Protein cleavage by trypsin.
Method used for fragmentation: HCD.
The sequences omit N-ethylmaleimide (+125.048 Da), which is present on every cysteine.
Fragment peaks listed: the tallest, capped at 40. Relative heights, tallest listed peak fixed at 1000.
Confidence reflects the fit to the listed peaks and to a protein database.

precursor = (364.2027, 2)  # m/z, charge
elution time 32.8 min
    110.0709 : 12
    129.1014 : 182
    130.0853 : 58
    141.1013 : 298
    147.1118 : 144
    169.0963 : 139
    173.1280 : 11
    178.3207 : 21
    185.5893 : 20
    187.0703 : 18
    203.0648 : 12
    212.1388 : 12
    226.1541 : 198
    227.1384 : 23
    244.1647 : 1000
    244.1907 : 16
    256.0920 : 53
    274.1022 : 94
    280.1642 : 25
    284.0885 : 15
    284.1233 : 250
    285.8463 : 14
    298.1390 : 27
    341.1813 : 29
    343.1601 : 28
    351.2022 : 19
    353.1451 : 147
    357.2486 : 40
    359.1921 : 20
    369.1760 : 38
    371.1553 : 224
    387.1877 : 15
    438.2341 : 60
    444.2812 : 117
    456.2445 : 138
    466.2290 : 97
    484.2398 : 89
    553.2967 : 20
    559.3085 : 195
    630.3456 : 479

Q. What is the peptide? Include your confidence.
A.
#1 PADSLPK - 99%

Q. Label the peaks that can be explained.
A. y1 +K at 147.1118, y2 +P at 244.1647, y3 +L at 357.2486, y4 +S at 444.2812, y5 +D at 559.3085, y6 +A at 630.3456, b2 +PA at 169.0963, b3 +D at 284.1233, b4 +S at 371.1553, b5 +L at 484.2398, y1-H2O at 129.1014, y1-NH3 at 130.0853, y2-H2O at 226.1541, y2-NH3 at 227.1384, b4-H2O at 353.1451, b5-H2O at 466.2290, a2 at 141.1013, a4 at 343.1601, a5 at 456.2445, int AD at 187.0703, int DS at 203.0648, int ADS-H2O at 256.0920, int ADS at 274.1022, int ADSL at 387.1877

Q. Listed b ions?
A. b2, b3, b4 and b5.